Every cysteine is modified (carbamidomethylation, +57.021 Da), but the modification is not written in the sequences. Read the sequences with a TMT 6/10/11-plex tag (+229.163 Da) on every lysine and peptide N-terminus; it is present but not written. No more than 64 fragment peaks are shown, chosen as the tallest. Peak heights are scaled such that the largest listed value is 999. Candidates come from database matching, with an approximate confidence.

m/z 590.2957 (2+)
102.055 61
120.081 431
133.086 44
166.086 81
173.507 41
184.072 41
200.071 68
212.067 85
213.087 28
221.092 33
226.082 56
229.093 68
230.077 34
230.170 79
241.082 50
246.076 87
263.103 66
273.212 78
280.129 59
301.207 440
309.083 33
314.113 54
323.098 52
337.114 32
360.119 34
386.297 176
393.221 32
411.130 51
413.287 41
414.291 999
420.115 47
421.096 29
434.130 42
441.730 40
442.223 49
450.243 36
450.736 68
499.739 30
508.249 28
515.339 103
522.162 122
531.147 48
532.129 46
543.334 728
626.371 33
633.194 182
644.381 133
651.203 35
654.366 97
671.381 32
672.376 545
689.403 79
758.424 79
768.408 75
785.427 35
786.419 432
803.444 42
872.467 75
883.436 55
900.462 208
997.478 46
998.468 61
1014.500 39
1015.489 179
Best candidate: AIEENNNF, 0.70; else ALEENNNF, 0.25
The I/L forms fit the peaks equally well.
Measured neutral mass: 1178.577 Da
Peak labels under the best match:
166.086,y1
280.129,y2
301.207,b1
414.291,b2
543.334,b3
672.376,b4
786.419,b5
900.462,b6
1014.500,b7
263.103,y2-NH3
654.366,b4-H2O
768.408,b5-H2O
883.436,b6-NH3
997.478,b7-NH3
273.212,a1
386.297,a2
515.339,a3
644.381,a4
758.424,a5
872.467,a6
229.093,int NN
102.055,imm. E
120.081,imm. F
230.170,cleaved tag

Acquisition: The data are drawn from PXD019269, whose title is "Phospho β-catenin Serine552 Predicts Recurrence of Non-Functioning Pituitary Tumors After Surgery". The sample under study is from Homo sapiens. Sample conditions: material: pituitary tumour tissue; clinical group: non-functioning pituitary tumour; extract: TiO2 phosphopeptide enrichment; tmt channels: non-invasive/non-recurrent (126), invasive (127, 129), recurrent (130); fraction: bRPLC fraction 8. Enzymatic digestion was performed using trypsin. Which instrument and fragmentation? LTQ Orbitrap and HCD.